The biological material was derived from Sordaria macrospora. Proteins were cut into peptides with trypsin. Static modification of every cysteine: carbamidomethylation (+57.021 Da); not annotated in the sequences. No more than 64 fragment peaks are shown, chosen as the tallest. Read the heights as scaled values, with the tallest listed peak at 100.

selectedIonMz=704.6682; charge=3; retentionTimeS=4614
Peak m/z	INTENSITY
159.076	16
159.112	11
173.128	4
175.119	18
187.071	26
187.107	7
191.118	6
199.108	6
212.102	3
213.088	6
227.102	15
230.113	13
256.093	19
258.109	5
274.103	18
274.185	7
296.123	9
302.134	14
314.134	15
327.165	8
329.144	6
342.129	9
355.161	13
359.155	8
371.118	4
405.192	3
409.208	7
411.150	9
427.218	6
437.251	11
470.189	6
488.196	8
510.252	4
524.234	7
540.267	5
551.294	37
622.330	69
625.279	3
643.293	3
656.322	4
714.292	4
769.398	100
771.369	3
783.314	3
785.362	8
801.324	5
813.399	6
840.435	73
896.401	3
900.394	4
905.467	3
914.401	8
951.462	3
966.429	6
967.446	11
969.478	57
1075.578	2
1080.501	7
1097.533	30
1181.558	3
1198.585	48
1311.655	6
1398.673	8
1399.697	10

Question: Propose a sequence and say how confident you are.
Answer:
1) GESVDPESITQEAFANYVR [99%]

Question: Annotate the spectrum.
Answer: 769.398: y6 | 840.435: y7 | 622.330: y5 | 969.478: y8 | 1198.585: y10 | 551.294: y4 | 1097.533: y9 | 187.071: b2 | 256.093: b3-H2O | 175.119: y1 | 274.103: b3 | 159.076: a2 | 314.134: internal-PES | 227.102: internal-PE | 302.134: internal-SVD | 230.113: internal-TQ | 355.161: b4-H2O | 159.112: internal-SV-CO | 437.251: y3 | 342.129: internal-DPE | 296.123: internal-PES-H2O | 359.155: internal-TQE | 914.401: b9 | 488.196: b5 | 274.185: y2 | 1080.501: y9-NH3 | 187.107: internal-SV | 329.144: internal-QEA | 470.189: b5-H2O | 213.088: internal-DP | 199.108: internal-PE-CO | 1311.655: y11 | 427.218: internal-PESI | 801.324: b8 | 258.109: internal-QE | 540.267: y9-H2O(2+) | 656.322: internal-PESITQ | 714.292: b7 | 1181.558: y10-NH3 | 212.102: internal-TQ-H2O | 951.462: y8-H2O | 783.314: b8-H2O | 896.401: b9-H2O

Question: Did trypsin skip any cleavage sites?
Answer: None present.